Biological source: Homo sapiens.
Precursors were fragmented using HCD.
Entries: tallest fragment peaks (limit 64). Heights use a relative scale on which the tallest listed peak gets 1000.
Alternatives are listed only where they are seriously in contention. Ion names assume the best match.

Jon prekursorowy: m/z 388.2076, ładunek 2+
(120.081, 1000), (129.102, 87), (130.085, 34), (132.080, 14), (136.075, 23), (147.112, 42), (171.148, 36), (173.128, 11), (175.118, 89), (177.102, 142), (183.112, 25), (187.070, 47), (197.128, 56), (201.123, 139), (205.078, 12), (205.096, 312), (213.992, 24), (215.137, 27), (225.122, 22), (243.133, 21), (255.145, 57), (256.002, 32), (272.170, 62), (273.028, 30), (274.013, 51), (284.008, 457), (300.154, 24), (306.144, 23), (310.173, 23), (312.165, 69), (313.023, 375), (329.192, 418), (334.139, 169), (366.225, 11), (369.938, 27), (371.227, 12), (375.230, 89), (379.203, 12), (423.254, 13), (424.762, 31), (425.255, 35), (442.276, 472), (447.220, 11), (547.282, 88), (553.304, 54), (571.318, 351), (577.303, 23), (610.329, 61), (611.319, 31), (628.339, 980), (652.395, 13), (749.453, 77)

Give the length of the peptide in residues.
7 residues in total.

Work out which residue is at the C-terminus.
Residue: arginine (R).

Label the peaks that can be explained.
y1: 175.12
y2: 272.17
y3: 329.19
y4: 442.28
y5: 571.32
y6: 628.34
b2: 205.10
b3: 334.14
b4: 447.22
y2-NH3: 255.15
y3-NH3: 312.17
y5-H2O: 553.30
y6-H2O: 610.33
a2: 177.10
a3: 306.14
parent-H2O 2+: 379.20
int(GE): 187.07
int(EL-CO): 215.14
int(EL-H2O): 225.12
int(EL): 243.13
int(GEL): 300.15
immonium F: 120.08

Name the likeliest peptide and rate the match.
FGELGPR
Confidence in the match: almost certain
Other contenders: none

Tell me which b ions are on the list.
b2, b3 and b4.

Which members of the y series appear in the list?
y1, y2, y3, y4, y5 and y6.

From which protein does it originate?
Collagen alpha-1(XXIV) chain (COL24A1, Q17RW2), residues 815 to 821; it is shared, with other genes numbering 1.

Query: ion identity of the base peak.
You are looking at immonium F at m/z 120.081, which corresponds to the immonium ion of phenylalanine.